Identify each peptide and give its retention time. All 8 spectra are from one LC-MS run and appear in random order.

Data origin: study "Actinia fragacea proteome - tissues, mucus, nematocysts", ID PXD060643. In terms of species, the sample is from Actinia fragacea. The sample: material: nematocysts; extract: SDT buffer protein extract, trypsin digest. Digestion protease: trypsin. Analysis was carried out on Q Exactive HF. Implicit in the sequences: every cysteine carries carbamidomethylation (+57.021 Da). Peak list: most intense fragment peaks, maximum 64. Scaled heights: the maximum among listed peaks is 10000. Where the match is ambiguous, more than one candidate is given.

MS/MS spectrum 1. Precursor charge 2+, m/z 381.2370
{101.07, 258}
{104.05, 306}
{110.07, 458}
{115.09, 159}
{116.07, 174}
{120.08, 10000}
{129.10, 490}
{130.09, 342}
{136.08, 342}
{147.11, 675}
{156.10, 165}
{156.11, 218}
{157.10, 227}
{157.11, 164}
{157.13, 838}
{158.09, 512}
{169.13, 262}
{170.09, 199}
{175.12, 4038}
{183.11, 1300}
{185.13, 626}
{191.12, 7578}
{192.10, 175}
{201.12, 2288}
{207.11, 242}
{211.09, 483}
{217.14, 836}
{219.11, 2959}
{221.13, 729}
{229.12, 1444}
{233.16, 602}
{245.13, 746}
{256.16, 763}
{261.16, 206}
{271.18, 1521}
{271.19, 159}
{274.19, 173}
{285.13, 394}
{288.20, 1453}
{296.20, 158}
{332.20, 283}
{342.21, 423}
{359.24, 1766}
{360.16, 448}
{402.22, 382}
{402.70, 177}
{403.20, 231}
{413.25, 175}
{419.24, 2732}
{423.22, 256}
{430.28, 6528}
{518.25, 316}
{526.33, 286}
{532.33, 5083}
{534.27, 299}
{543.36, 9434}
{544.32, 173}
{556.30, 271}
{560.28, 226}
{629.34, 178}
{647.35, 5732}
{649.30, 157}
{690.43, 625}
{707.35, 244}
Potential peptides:
  AFLAALR: firm
Explained peaks: 120.08 [immonium F]; 157.11 [y1-H2O]; 157.13 [internal LA-CO]; 158.09 [y1-NH3]; 175.12 [y1]; 185.13 [internal LA]; 191.12 [a2]; 219.11 [b2]; 233.16 [internal FL-CO]; 256.16 [internal LAA]; 261.16 [internal FL]; 271.18 [y2-NH3]; 288.20 [y2]; 332.20 [b3]; 342.21 [y3-NH3]; 359.24 [y3]; 413.25 [y4-NH3]; 430.28 [y4]; 526.33 [y5-NH3]; 543.36 [y5]; 690.43 [y6]
tR = 44.3 min

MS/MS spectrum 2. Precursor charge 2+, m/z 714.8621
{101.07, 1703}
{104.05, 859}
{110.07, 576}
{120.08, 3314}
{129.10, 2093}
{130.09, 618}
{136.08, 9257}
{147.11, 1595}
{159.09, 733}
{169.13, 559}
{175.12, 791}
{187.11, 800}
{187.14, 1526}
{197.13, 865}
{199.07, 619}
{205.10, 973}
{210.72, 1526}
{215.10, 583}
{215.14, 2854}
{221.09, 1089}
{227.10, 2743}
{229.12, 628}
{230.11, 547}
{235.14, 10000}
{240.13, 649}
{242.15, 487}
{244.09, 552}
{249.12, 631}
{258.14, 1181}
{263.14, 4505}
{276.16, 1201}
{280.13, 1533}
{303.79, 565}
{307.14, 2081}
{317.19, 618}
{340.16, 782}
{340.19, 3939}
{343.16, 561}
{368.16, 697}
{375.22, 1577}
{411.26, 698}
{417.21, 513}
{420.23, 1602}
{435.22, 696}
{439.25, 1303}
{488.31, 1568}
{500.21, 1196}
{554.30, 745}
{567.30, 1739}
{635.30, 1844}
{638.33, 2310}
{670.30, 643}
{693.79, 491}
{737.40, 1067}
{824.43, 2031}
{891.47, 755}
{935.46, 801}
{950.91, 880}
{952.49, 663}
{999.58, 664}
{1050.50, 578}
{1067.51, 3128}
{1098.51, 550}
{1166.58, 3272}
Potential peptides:
  YVVDQSVAFLCK: firm
Explained peaks: 101.07 [immonium Q]; 120.08 [immonium F]; 129.10 [y1-H2O]; 130.09 [y1-NH3]; 136.08 [immonium Y]; 147.11 [y1]; 187.11 [internal SV]; 215.10 [internal VD]; 235.14 [a2]; 240.13 [internal SVA-H2O]; 244.09 [internal DQ]; 258.14 [internal SVA]; 263.14 [b2]; 307.14 [y2]; 343.16 [internal VDQ]; 420.23 [y3]; 567.30 [y4]; 638.33 [y5]; 737.40 [y6]; 824.43 [y7]; 935.46 [y8-NH3]; 952.49 [y8]; 1050.50 [y9-NH3]; 1067.51 [y9]; 1166.58 [y10]
tR = 57.4 min

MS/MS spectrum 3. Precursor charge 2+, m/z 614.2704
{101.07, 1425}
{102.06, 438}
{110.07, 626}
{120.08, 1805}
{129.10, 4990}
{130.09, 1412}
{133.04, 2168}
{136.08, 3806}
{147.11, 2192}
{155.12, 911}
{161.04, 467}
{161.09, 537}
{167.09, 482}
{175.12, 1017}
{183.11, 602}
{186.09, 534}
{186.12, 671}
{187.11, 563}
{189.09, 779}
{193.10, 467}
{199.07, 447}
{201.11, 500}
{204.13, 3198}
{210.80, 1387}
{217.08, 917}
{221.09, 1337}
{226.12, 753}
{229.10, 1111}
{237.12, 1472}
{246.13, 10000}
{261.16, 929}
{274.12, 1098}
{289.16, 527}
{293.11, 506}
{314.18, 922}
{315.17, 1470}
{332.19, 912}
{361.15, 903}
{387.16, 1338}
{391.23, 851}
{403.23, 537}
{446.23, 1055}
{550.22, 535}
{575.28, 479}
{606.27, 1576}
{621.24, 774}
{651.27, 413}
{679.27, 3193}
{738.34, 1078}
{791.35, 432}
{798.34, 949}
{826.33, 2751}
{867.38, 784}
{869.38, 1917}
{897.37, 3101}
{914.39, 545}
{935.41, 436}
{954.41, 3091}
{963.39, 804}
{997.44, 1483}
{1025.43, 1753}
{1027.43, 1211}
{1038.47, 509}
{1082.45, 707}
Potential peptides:
  CLSEYENANK: firm
Explained peaks: 102.06 [immonium E]; 129.10 [y1-H2O]; 130.09 [y1-NH3]; 133.04 [a1]; 136.08 [immonium Y]; 147.11 [y1]; 246.13 [a2]; 261.16 [y2]; 274.12 [b2]; 314.18 [y3-H2O]; 315.17 [y3-NH3]; 332.19 [y3]; 361.15 [b3]; 446.23 [y4]; 575.28 [y5]; 738.34 [y6]; 867.38 [y7]; 954.41 [y8]
tR = 19.2 min

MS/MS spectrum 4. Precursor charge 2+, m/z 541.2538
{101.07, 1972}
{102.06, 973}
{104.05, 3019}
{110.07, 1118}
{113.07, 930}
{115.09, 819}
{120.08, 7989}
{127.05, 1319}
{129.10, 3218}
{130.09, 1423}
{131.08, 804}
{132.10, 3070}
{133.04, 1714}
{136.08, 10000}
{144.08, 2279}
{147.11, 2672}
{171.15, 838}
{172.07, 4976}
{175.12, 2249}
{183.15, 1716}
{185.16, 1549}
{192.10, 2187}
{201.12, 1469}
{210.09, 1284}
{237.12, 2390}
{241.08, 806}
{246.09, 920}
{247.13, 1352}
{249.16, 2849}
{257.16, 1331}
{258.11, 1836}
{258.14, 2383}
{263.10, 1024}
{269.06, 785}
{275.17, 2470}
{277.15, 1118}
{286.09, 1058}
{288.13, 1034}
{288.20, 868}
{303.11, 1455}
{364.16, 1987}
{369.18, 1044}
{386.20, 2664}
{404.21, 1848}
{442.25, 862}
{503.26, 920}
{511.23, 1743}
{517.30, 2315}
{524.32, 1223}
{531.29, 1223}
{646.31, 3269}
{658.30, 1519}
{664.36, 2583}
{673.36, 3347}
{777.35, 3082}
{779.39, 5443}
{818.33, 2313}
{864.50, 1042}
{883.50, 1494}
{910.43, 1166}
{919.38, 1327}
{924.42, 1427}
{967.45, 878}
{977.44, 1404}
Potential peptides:
  NGMDFIEQK: firm
Explained peaks: 101.07 [immonium Q]; 102.06 [immonium E]; 104.05 [immonium M]; 120.08 [immonium F]; 129.10 [y1-H2O]; 130.09 [y1-NH3]; 144.08 [a2]; 147.11 [y1]; 172.07 [b2]; 257.16 [y2-H2O]; 258.14 [y2-NH3]; 275.17 [y2]; 286.09 [b3-NH3]; 303.11 [b3]; 386.20 [y3-H2O]; 404.21 [y3]; 517.30 [y4]; 664.36 [y5]; 779.39 [y6]; 910.43 [y7]; 967.45 [y8]
Looks chimeric with: YTCFFCGK, 2+, precursor 541.73. Ions: 364.16 [y3]; 511.23 [y4]; 658.30 [y5]; 818.33 [y6]; 919.38 [y7]
tR = 39.2 min

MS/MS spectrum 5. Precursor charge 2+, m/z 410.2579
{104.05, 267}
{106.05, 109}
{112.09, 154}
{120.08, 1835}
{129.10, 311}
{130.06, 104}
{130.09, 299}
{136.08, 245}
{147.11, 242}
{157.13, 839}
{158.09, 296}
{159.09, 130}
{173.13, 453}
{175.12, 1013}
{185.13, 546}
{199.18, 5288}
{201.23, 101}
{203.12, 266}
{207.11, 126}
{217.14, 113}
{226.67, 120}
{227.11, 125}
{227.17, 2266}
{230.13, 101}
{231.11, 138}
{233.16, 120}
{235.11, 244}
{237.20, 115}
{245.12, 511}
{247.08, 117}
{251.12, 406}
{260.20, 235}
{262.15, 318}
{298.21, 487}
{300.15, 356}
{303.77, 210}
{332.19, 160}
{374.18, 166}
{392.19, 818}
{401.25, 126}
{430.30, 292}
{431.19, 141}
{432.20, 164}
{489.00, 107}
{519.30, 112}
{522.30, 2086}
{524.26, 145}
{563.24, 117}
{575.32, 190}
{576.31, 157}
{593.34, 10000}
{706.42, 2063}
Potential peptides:
  LLAIFSR: firm
Explained peaks: 112.09 [immonium R-NH3]; 120.08 [immonium F]; 157.13 [internal LA-CO]; 158.09 [y1-NH3]; 175.12 [y1]; 185.13 [internal LA]; 199.18 [a2]; 207.11 [internal FS-CO]; 227.17 [b2]; 235.11 [internal FS]; 245.12 [y2-NH3]; 262.15 [y2]; 298.21 [b3]; 332.19 [internal AIF]; 392.19 [y3-NH3]; 401.25 [precursor-H2O²⁺]; 522.30 [y4]; 575.32 [y5-H2O]; 576.31 [y5-NH3]; 593.34 [y5]; 706.42 [y6]
tR = 54.0 min

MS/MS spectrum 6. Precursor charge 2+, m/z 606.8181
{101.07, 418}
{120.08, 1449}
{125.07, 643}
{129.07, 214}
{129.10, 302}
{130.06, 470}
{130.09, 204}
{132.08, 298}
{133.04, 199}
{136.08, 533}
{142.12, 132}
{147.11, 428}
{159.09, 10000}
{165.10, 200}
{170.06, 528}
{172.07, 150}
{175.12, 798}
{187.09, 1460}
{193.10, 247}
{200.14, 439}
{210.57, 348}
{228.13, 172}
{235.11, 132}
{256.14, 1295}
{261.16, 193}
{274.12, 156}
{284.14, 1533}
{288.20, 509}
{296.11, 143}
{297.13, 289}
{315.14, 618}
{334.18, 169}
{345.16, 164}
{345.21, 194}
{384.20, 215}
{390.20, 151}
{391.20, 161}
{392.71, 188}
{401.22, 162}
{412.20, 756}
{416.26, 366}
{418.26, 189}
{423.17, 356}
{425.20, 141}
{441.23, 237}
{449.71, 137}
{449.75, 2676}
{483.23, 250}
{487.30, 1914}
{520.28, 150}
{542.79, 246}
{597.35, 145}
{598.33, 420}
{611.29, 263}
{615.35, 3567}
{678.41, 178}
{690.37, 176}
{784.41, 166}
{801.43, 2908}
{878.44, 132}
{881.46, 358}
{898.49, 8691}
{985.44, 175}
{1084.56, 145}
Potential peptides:
  GAWPWQAQIR: firm
Explained peaks: 101.07 [a2]; 129.07 [b2]; 159.09 [immonium W]; 175.12 [y1]; 256.14 [internal WP-CO]; 284.14 [internal WP]; 288.20 [y2]; 297.13 [b3-H2O]; 315.14 [b3]; 392.71 [y6-NH3²⁺]; 401.22 [y6²⁺]; 412.20 [b4]; 416.26 [y3]; 441.23 [y7-NH3²⁺]; 449.75 [y7²⁺]; 483.23 [internal PWQA]; 487.30 [y4]; 542.79 [y8²⁺]; 598.33 [y5-NH3]; 611.29 [internal PWQAQ]; 615.35 [y5]; 784.41 [y6-NH3]; 801.43 [y6]; 881.46 [y7-NH3]; 898.49 [y7]; 1084.56 [y8]
tR = 59.0 min

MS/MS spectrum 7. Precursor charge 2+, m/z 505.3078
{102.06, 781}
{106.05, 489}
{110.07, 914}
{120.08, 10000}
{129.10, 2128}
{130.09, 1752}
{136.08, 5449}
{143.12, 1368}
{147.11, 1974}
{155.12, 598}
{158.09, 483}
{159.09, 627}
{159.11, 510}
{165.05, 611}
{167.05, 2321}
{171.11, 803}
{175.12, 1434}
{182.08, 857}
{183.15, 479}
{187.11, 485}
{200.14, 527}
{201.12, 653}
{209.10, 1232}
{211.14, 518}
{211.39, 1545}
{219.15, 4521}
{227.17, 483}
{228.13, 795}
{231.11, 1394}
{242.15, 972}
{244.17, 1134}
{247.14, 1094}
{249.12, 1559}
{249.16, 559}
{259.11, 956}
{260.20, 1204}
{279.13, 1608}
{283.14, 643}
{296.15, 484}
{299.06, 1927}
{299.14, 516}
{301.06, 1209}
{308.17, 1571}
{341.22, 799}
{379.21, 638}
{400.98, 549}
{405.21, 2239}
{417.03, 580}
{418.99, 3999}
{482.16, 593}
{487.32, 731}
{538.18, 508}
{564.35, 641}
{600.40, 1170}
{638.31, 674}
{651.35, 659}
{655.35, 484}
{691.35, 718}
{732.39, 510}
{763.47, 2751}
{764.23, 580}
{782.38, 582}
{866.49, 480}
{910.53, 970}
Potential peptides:
  VFYIQVLK: firm
Explained peaks: 120.08 [immonium F]; 129.10 [y1-H2O]; 130.09 [y1-NH3]; 136.08 [immonium Y]; 147.11 [y1]; 200.14 [internal QV-CO]; 219.15 [a2]; 228.13 [internal QV]; 242.15 [internal IQ]; 244.17 [y4²⁺]; 247.14 [b2]; 260.20 [y2]; 341.22 [internal IQV]; 405.21 [internal YIQ]; 487.32 [y4]; 600.40 [y5]; 651.35 [b5]; 763.47 [y6]; 910.53 [y7]
tR = 59.1 min

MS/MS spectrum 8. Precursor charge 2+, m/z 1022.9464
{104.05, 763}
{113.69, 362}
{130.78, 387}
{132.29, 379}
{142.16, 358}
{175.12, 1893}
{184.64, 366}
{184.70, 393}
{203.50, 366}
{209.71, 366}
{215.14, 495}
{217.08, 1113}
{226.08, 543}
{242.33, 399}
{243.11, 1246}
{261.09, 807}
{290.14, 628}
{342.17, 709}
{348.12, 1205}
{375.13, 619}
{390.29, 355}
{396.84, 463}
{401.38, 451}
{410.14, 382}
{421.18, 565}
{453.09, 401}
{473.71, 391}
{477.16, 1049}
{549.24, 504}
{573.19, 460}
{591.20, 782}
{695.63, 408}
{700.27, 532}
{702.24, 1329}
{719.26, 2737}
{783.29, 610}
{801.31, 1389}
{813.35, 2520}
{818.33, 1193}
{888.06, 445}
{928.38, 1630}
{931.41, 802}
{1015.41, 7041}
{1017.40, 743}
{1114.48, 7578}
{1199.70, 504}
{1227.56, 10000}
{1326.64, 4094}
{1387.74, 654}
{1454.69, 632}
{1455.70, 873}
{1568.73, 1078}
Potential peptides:
  TDMENQVIVSDYTQMDR: good
Explained peaks: 104.05 [immonium M]; 175.12 [y1]; 217.08 [b2]; 243.11 [internal NQ]; 261.09 [internal ME]; 290.14 [y2]; 342.17 [internal NQV]; 348.12 [b3]; 375.13 [internal MEN]; 421.18 [y3]; 477.16 [b4]; 549.24 [y4]; 573.19 [b5-H2O]; 591.20 [b5]; 702.24 [b6-NH3]; 719.26 [b6]; 801.31 [b7-NH3]; 813.35 [y6]; 818.33 [b7]; 928.38 [y7]; 931.41 [b8]; 1015.41 [y8]; 1114.48 [y9]; 1227.56 [y10]; 1326.64 [y11]; 1454.69 [y12]; 1455.70 [y12 M+1]; 1568.73 [y13]
tR = 55.6 min